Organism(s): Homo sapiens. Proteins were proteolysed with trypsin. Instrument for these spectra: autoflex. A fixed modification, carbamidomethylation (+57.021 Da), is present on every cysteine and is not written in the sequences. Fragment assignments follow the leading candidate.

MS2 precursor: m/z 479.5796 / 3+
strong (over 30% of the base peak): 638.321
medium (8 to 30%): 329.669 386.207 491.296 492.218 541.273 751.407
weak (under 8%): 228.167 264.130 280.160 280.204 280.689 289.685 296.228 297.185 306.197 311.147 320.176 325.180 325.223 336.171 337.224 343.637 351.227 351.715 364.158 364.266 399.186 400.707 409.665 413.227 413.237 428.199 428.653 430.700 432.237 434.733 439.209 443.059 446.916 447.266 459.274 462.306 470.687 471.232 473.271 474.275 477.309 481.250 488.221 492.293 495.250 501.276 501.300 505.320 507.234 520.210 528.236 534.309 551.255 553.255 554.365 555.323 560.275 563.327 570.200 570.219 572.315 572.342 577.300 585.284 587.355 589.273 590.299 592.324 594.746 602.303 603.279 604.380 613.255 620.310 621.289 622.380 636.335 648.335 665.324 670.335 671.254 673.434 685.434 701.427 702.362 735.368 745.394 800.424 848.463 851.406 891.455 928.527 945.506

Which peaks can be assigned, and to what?
541.273 [y4], 638.321 [y5 +P], 751.407 [y6 +L], 848.463 [y7 +P], 945.506 [y8 +P], 670.335 [y11^2+ +VKS(ph)], 325.223 [b3 +PVK], 492.218 [b4 +S(ph)], 589.273 [b5 +P], 620.310 [y5-H2O], 621.289 [y5-NH3], 311.147 [y5-NH3^2+], 491.296 [b5-H3PO4], 701.427 [b7-H3PO4], 351.227 [b7-H3PO4^2+], 446.916 [p-H3PO4^3+], 228.167 [int. VK], 364.158 [int. PEH]

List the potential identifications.
PVKS(ph)PPLPEHQK, probability 99%

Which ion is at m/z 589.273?
The signal at m/z 589.273 corresponds to b5, namely the first 5 residues (PVKSP), charge 1+.

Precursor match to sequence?
The calculated m/z is 479.5814, so the error is -3.8 ppm.

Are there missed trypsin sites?
Missed cleavage count: 1; located after K3.

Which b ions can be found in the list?
b3, b4 and b5.